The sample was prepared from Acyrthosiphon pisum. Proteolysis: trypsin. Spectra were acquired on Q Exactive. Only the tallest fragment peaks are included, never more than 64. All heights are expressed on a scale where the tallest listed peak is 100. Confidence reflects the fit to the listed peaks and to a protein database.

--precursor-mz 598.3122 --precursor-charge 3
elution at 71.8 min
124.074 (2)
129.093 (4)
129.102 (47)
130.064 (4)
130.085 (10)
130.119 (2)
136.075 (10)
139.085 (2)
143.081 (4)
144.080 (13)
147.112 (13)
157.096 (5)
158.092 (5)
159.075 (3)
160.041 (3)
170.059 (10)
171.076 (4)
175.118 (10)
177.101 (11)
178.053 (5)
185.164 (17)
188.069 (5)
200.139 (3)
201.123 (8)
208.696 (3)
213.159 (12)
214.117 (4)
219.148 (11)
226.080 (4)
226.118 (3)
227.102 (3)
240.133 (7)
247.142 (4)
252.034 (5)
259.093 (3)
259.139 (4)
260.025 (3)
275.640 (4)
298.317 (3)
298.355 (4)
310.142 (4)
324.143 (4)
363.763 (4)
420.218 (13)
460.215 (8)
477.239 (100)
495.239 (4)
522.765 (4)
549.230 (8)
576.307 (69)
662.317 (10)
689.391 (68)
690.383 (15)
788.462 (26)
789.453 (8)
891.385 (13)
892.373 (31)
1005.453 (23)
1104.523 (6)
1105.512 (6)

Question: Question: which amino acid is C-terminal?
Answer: The residue is arginine (R).

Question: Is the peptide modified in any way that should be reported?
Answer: Yes. Mods: oxidation on M1 and deamidation on N7.

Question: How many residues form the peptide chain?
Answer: The peptide is 17 residues long.

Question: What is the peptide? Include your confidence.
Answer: M[+15.9949]DKSAIN[+0.9840]DIVLVGGSTR - strong

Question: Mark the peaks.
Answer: 477.239 (y5) | 576.307 (y6) | 689.391 (y7) | 129.102 (int. VG-CO) | 892.373 (b8) | 788.462 (y8) | 1005.453 (b9) | 185.164 (int. IV-CO) | 420.218 (y4) | 213.159 (int. IV) | 175.118 (y1) | 662.317 (b6) | 460.215 (y5-NH3) | 549.230 (b5) | 1104.523 (b10) | 157.096 (int. VG) | 158.092 (y1-NH3) | 259.139 (y2-NH3) | 214.117 (int. VGG) | 159.075 (int. SA)

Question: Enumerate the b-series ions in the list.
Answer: b5, b6, b8, b9 and b10.

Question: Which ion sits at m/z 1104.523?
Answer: m/z: 1104.523 | Ion: b10 | Description: the first 10 residues (MDKSAINDIV), charge 1+

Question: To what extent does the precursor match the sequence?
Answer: That is an error of +6.2 ppm, since the calculated m/z is 598.3085.

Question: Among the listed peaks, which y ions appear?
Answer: y1, y4, y5, y6, y7 and y8.